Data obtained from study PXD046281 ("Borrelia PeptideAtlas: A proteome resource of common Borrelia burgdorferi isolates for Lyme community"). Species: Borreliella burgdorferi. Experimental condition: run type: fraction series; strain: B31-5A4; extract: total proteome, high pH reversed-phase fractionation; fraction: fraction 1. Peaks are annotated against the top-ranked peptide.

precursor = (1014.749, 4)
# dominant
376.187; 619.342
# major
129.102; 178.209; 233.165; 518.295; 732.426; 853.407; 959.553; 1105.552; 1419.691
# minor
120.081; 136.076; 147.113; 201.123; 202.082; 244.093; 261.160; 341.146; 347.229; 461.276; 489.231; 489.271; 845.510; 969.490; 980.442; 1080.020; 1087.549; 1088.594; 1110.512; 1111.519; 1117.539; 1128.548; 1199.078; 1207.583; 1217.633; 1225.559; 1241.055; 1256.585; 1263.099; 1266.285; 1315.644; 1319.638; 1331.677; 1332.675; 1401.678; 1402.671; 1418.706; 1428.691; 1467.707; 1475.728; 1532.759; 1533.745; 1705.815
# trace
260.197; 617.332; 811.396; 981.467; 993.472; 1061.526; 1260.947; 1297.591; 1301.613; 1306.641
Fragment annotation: 120.081 imm F; 129.102 y1-H2O; 136.076 imm Y; 147.113 y1; 201.123 int(IS); 202.082 int(SN); 233.165 a2; 244.093 int(NE); 260.197 y2; 261.160 b2; 347.229 y3; 376.187 b3; 461.276 y4; 489.271 b4; 518.295 y5; 617.332 b5; 619.342 y6; 732.426 y7; 845.510 y8; 853.407 y22^3; 959.553 y9; 1087.549 b10-H2O; 1088.594 y10; 1105.552 b10; 1117.539 b20^2; 1199.078 b21^2; 1217.633 y11; 1263.099 b22^2; 1319.638 b23^2; 1331.677 y12; 1332.675 y12 iso1; 1401.678 y13-NH3; 1402.671 y13-NH3 iso1; 1418.706 y13; 1467.707 y26-NH3^2
Call: IFDLQGSDKTPPQATEN[+0.9840]DKFYQISNEENLITGNSLK, tentative; else IFDLQGSDKTPPQ[+0.9840]ATENDKFYQISNEENLITGNSLK, tentative